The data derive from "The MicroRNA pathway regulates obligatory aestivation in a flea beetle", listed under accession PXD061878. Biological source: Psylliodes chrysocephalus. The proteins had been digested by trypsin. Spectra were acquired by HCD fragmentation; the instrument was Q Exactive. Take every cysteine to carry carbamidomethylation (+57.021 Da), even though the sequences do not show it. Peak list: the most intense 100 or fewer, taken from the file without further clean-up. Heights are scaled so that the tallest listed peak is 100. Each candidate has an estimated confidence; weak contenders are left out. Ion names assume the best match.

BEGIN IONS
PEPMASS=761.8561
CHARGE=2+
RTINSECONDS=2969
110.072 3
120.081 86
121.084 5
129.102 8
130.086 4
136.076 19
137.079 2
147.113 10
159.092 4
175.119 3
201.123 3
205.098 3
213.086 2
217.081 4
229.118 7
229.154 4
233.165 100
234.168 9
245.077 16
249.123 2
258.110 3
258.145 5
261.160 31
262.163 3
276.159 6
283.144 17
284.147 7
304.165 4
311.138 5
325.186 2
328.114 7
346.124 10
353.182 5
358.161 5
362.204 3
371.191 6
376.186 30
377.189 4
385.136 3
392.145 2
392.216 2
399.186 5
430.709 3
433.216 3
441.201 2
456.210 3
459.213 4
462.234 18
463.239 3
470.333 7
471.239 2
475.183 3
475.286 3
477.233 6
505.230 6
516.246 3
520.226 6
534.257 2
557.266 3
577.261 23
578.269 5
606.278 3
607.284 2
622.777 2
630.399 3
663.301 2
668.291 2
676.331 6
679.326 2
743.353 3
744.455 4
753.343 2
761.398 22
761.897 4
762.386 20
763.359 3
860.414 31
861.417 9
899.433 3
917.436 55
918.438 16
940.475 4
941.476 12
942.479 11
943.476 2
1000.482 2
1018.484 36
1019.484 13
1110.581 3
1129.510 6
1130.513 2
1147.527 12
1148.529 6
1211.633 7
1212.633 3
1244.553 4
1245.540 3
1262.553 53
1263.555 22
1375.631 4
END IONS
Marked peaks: 147.113 is y1 +K, 276.159 is y2 +E, 462.234 is y3 +W, 577.261 is y4 +D, 676.331 is y5 +V, 860.414 is y7 +PS, 430.709 is y7²⁺, 917.436 is y8 +G, 1018.484 is y9 +T, 1147.527 is y10 +E, 1262.553 is y11 +D, 1375.631 is y12 +L, 261.160 is b2 +FL, 376.186 is b3 +D, 505.230 is b4 +E, 606.278 is b5 +T, 663.301 is b6 +G, 129.102 is y1-H2O, 130.086 is y1-NH3, 258.145 is y2-H2O, 899.433 is y8-H2O, 1000.482 is y9-H2O, 1129.510 is y10-H2O, 1244.553 is y11-H2O, 622.777 is y11-H2O²⁺, 233.165 is a2, 477.233 is a4, 753.343 is p-NH3²⁺, 201.123 is int. LD-CO, 217.081 is int. DE-CO, 229.118 is int. LD, 245.077 is int. DE, 328.114 is int. DET-H2O, 346.124 is int. DET, 358.161 is int. LDE, 399.186 is int. PSVD, 120.081 is Imm-F, 159.092 is Imm-W, 121.084 is Imm-F isotope, 234.168 is a2 isotope, 262.163 is b2 isotope, 377.189 is b3 isotope, 463.239 is y3 isotope, 578.269 is y4 isotope, 861.417 is y7 isotope, 918.438 is y8 isotope, 1019.484 is y9 isotope, 1130.513 is y10-H2O isotope, 1148.529 is y10 isotope, 1263.555 is y11 isotope
Proposed peptide: FLDETGPSVDWEK
ID confidence: very strong
Modifications: none; Backbone bonds with an ion: 11 of 12; Protein match: UTP--glucose-1-phosphate uridylyltransferase (PSYICH_LOCUS2641, A0A9P0CL36); Observed mass: 1521.698 Da; Order taken from the database: P7-S8